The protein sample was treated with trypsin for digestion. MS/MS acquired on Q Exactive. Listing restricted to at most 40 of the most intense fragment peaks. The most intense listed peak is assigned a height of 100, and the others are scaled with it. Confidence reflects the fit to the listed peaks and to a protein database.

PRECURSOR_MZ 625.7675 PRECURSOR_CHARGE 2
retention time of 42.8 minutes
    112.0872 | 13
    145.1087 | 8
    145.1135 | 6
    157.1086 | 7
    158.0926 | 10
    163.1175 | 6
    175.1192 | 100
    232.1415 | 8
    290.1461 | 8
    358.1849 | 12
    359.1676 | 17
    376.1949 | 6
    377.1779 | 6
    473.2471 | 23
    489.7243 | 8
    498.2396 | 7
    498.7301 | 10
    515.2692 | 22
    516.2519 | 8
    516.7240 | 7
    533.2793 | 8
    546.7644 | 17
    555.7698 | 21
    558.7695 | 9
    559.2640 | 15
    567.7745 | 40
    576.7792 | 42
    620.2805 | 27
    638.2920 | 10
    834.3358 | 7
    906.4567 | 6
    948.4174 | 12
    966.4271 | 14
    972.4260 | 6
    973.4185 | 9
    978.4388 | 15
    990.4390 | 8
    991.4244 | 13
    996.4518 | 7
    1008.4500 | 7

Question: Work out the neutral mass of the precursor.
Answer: 1249.520 Da [(m/z − 1.00728) × 2].

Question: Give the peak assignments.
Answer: 175.1192 y1 +R, 290.1461 y2 +D, 232.1415 b1 +[iTRAQ4plex]-S, 376.1949 b3 +GS, 638.2920 b5 +FD, 157.1086 y1-18, 158.0926 y1-17, 515.2692 y4-98, 358.1849 b3-18, 620.2805 b5-18, 978.4388 b8-98, 489.7243 b8-98^2, 576.7792 precursor-98^2, 112.0872 imm R-17, 145.1087 tag ion

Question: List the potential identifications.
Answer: [iTRAQ4plex]-SGSFDS[Phospho]RDR [highly likely] or [iTRAQ4plex]-SGS[Phospho]FDSRDR [less likely]
The site of the modification is ambiguous.

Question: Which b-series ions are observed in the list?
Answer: b1, b3 and b5.

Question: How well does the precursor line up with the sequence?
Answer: The m/z calculates to 625.7678, so the error is -0.5 ppm.

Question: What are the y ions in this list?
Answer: y1 and y2.